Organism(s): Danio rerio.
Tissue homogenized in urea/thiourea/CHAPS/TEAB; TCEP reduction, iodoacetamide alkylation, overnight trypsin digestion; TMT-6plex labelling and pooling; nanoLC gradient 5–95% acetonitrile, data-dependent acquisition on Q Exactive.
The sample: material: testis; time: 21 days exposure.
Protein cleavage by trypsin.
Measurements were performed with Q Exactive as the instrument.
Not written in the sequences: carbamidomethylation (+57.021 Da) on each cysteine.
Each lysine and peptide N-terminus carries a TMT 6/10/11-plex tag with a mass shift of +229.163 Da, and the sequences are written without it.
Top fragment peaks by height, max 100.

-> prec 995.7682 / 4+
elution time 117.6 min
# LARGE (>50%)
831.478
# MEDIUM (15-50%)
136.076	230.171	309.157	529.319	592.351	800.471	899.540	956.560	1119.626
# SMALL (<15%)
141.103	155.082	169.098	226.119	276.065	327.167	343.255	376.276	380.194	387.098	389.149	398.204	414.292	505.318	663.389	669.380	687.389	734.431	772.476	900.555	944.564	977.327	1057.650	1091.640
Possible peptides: {"LAN[Deamidated]GTIVGYPGATAYEGNILEAECDILIPAASEK": "highly likely, 90%"}
Modifications: deamidation on N3 | Formula: C171[13C]8H285N39[15N]2O58S | Bond coverage: 16 of 33 | Protein: Glutamate dehydrogenase 1, mitochondrial (glud1a, Q6NZ29) | Precursor neutral mass: 3979.044 Da
Annotation: 831.48 y6+, 1119.63 b9+, 529.32 b3+, 956.56 b8+, 136.08 imm Y, 899.54 b7+, 800.47 b6+, 592.35 y3+, 230.17 cleaved tag, 663.39 y4+, 687.39 b5+, 944.56 y7+, 226.12 int(PGA), 376.28 y1+, 1057.65 y8+, 327.17 int(PGAT), 414.29 b2+, 389.15 int(CDI), 772.48 a6+, 155.08 int(PG), 398.20 int(PGATA), 141.10 int(PA-CO), 343.26 b1+, 276.07 int(CD), 169.10 int(PA), 505.32 y2+, 669.38 b5-H2O+, 734.43 y5+